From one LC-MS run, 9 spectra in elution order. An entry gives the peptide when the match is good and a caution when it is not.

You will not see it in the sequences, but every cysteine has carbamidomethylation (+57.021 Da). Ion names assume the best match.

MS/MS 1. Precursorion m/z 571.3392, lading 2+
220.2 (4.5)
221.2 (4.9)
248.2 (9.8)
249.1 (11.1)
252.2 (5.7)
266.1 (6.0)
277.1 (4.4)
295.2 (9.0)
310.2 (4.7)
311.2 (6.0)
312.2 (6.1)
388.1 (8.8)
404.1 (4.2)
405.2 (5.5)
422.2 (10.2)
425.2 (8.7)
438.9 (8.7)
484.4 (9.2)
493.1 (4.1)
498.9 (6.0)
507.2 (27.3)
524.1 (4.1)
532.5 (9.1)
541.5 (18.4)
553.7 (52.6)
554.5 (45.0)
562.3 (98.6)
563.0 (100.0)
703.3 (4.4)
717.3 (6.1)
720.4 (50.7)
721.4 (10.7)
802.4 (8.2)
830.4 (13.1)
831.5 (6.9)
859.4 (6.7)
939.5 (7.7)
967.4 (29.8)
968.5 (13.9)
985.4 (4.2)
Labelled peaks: b2-H2O 248.2, b2-NH3 249.1, b2 266.1, b3-H2O 404.1, b3-NH3 405.2, b3 422.2, y3 425.2, y7²⁺ 438.9, b8²⁺ 484.4, y4-NH3 or y8²⁺ 507.2, prec-H2O²⁺ 562.3, y6-NH3 703.3, b6 717.3, y6 720.4, y6+i 721.4, b7 830.4, b7+i 831.5, y7-NH3 859.4, a8 939.5, b8 967.4, b8+i 968.5
Peptide candidates:
1. QHRPVVIHR, 99%
Matched intensity: 53% | Species: Bacillus subtilis | Residues the ladder does not order: Q1-H2, P4-V6

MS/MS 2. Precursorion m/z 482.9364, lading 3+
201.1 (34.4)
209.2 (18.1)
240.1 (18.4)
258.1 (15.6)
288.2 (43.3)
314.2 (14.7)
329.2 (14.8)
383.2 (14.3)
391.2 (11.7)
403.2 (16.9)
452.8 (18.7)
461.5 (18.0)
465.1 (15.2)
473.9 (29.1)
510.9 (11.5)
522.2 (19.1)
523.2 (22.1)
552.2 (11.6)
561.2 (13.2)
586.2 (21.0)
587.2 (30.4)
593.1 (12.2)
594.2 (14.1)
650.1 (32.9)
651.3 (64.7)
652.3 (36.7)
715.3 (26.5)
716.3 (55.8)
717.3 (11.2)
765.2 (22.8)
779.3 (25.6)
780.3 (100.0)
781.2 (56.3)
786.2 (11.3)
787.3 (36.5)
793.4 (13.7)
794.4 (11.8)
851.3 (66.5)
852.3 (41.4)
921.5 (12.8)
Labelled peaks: b2-H2O 209.2, y2-NH3 258.1, y7²⁺ 461.5, y8²⁺ 510.9, y4 552.2, y9²⁺ 561.2, b10²⁺ 587.2, b11²⁺ 651.3, y6 793.4, y7 921.5
Peptide candidates:
1. EPVTVQIQNYKK, 99%
Matched intensity: 20% | Species: Bacillus subtilis | Residues the ladder does not order: E1-V3, I7-Q8, N9-Y10

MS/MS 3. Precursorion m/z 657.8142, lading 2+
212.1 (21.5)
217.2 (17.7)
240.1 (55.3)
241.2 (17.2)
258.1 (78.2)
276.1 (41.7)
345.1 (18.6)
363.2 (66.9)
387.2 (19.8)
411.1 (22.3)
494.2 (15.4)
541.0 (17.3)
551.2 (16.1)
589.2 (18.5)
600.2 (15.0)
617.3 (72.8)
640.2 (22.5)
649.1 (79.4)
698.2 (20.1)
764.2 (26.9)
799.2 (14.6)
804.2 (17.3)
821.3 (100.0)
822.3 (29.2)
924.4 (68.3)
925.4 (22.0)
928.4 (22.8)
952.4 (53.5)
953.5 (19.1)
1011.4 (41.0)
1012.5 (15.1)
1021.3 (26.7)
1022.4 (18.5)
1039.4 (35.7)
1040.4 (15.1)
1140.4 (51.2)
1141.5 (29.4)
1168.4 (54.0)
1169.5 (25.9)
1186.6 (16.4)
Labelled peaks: y2-H2O 258.1, y2 276.1, y3-H2O 345.1, y3 363.2, b3 387.2, b7²⁺ 411.1, y4 494.2, y5 551.2, a5 589.2, b5-NH3 600.2, b5 617.3, prec-H2O²⁺ 649.1, y6 698.2, b6 764.2, b7 821.3, b7+i 822.3, y8 928.4, b8 952.4, b8+i 953.5, b9-H2O 1021.3, b9-H2O+i 1022.4, b9 1039.4, b9+i 1040.4, b10 1168.4, b10+i 1169.5
Peptide candidates:
1. RMVTEFGMSEK, 99%
Matched intensity: 68% | Species: Bacillus subtilis | Residues the ladder does not order: R1-V3, T4-E5

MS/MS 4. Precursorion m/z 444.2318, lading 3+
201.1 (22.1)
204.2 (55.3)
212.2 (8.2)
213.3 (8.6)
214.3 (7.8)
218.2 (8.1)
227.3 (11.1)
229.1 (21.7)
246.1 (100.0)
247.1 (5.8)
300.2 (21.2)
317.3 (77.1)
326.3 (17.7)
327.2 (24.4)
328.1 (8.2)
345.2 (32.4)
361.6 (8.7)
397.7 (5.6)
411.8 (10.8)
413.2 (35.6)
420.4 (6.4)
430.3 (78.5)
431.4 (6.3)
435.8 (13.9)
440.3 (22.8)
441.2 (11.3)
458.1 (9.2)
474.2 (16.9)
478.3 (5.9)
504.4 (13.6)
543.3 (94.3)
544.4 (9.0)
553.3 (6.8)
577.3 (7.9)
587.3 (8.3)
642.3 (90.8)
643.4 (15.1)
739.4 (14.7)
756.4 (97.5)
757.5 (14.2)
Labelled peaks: b2-H2O 229.1, b9²⁺ 458.1, y4 or b4 474.2, y10²⁺ 543.3, y5 587.3
Peptide candidates:
1. MDNLQAAIGLER, 80%

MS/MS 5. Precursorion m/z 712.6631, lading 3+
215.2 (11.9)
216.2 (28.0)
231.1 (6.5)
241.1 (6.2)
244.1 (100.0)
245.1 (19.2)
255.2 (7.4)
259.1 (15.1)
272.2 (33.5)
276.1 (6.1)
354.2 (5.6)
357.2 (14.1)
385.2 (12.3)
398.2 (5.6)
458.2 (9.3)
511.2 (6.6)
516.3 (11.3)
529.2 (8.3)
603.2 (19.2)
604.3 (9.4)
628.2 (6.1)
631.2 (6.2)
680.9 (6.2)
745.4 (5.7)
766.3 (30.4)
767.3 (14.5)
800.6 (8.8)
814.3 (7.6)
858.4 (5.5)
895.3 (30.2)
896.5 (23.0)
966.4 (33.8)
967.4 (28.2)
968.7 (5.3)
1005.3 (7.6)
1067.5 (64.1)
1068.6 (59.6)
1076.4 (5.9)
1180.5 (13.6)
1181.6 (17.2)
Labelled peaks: a2 231.1, b2-H2O 241.1, b2 259.1, b3-H2O 354.2, y4-H2O 511.2, y4 529.2, y10²⁺ 603.2, y12²⁺ 680.9, y13²⁺ 745.4, y14-H2O²⁺ or y14-NH3²⁺ 800.6, y8 1005.3, y9 1076.4
Peptide candidates:
1. EELFQEVGQAFEAEHNMK, 90%
Matched intensity: 14% | Species: Bacillus subtilis | Residues the ladder does not order: L3-Q5, V7-G8, F11-E14, H15-K18

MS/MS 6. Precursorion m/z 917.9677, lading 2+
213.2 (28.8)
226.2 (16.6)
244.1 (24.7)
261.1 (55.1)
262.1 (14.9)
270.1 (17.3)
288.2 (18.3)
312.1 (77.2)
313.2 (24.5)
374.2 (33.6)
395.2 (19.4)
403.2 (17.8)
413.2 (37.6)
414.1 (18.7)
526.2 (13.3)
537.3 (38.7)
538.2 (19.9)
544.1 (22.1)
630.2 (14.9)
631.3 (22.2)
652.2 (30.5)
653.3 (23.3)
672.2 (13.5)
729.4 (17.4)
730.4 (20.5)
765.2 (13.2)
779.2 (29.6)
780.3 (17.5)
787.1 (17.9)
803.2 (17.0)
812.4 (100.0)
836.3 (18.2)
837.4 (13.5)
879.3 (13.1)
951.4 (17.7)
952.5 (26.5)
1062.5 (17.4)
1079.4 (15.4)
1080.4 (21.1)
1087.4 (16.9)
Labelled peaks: b2 213.2, y2-NH3 244.1, y2 261.1, y3 374.2, y4 537.3, y5 652.2, y6 765.2, y14²⁺ 812.4, y7 836.3, y8 951.4, y9 1079.4
Peptide candidates:
1. IVPVDTMQDAIDYLNK, 99%
Matched intensity: 38% | Species: Bacillus subtilis | Residues the ladder does not order: I1-V2, P3-M7, N15-K16

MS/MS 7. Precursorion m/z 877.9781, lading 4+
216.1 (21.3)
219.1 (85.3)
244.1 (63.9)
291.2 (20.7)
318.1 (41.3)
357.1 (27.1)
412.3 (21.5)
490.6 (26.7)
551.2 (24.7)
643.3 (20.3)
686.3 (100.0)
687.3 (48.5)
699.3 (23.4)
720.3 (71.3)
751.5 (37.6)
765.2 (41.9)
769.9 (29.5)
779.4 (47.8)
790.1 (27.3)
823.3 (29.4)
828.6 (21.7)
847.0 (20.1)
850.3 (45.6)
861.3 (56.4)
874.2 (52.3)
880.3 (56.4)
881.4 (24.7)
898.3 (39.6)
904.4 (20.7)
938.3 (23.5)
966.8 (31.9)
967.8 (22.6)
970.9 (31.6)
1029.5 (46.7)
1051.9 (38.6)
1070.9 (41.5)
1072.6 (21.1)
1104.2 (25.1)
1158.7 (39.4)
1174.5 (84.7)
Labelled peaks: a2 216.1, b2 244.1, y3 291.2, b3 357.1, y8²⁺ 412.3, y10²⁺ 490.6, y19³⁺ 643.3, y7 686.3, y7+i 687.3, b6 699.3, y8 823.3, y9 880.3, y9+i 881.4, b17²⁺ 966.8, y28³⁺ 970.9, y30³⁺ 1051.9
Peptide candidates:
1. NELDKVTEVLQTPDHVLPLFGLAVGHPANLSGK, 90%
Matched intensity: 38% | Species: Bacillus subtilis | Residues the ladder does not order: N1-E2, D4-K5, T7-D14, H15-L17, P18-A23, P27-L30, S31-K33

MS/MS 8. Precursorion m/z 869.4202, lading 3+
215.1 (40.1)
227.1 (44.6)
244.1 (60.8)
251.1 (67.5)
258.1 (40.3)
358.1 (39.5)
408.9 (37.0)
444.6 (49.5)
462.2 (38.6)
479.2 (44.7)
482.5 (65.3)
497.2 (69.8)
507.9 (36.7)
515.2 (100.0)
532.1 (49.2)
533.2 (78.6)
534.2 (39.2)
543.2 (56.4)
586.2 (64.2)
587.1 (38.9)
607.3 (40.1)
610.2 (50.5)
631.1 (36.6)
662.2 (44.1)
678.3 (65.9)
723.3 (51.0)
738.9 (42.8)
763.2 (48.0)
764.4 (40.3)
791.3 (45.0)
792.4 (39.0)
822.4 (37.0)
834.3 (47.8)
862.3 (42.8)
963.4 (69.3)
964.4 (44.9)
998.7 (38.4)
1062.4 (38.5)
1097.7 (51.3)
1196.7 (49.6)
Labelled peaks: b2 215.1, y5 515.2, b5 532.1, b6 631.1, y6 662.2, y7 763.2, b15²⁺ 822.4, y8 834.3, y9 963.4, y9+i 964.4, y10 1062.4, y22²⁺ 1196.7
Peptide candidates:
1. DVMEGVPEMLDSIQVEATFPDGVK, 90%
Matched intensity: 31% | Species: Bacillus subtilis | Residues the ladder does not order: D1-V2, M3-G5, P7-Q14, P20-K24

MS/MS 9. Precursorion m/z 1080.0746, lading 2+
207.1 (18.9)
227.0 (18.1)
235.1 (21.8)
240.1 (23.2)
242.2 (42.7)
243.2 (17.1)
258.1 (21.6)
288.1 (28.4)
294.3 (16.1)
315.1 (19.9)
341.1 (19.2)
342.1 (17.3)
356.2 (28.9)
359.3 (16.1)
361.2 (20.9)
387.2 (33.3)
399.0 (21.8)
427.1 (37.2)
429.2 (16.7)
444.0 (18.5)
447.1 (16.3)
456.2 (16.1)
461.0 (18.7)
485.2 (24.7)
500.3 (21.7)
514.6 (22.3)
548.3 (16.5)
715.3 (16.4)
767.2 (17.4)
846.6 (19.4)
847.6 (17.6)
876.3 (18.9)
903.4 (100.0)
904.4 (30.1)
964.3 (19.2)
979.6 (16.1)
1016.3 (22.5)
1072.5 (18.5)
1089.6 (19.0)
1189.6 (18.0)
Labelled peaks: b2 242.2, y2 288.1, b3 356.2, y3 387.2, b4 427.1, y4 500.3, y6 846.6, y8-NH3 1072.5, y8 1089.6
Peptide candidates:
1. LQNAFGAVLGVQDCWLVLR, 90%
Matched intensity: 27% | Species: Bacillus subtilis | Residues the ladder does not order: L1-Q2, F5-V11, Q12-D13, C14-W15, L18-R19

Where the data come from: Sample organism: Bacillus subtilis subsp. subtilis NCIB 3610 = ATCC 6051 = DSM 10. Experimental condition: strain: NCIB 3610; material: pellicle biofilm cells; time: 32 h. Digestion protease: trypsin. Precursor fragmentation: HCD. Low-resolution MS/MS; allow 0.5 m/z on fragment masses.